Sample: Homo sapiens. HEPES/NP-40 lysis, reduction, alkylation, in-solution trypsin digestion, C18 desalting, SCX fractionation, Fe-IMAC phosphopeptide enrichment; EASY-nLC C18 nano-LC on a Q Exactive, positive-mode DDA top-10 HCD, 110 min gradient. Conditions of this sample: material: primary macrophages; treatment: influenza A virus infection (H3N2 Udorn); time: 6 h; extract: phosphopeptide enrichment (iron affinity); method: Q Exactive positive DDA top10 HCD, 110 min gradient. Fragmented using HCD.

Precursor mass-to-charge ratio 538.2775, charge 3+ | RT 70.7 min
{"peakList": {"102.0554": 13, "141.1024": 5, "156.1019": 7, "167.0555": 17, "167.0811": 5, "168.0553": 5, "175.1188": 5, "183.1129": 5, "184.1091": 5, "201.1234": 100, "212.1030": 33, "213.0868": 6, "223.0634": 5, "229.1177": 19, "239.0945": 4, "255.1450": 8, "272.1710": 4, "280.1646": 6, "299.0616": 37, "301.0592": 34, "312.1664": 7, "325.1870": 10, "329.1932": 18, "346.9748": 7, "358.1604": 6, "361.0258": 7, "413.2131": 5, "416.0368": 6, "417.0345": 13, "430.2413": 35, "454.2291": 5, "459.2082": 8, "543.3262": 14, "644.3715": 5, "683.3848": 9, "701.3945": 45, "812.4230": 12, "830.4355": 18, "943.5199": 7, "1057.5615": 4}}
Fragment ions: y1 +R (175.1188), y2 +P (272.1710), y3 +G (329.1932), y4 +T (430.2413), y5 +L (543.3262), y6 +T (644.3715), y7 +G (701.3945), y8 +E (830.4355), y9 +L (943.5199), y10 +N (1057.5615), b2 +DI (229.1177), b3 +E (358.1604), b4 +T (459.2082), y2-NH3 (255.1450), y3-NH3 (312.1664), y4-NH3 (413.2131), y7-H2O (683.3848), y8-H2O (812.4230), a2 (201.1234), PN-CO internal (184.1091), PN internal (212.1030), PNL internal (325.1870), PNLE internal (454.2291), immonium E (102.0554)
ID: DIETPNLEGTLTGPR (99%)
Modifications: none | Bonds covered: 13 of 14 | Protein: Neuroblast differentiation-associated protein AHNAK (AHNAK, Q09666) | Protein positions: 542-556 | Species: Homo sapiens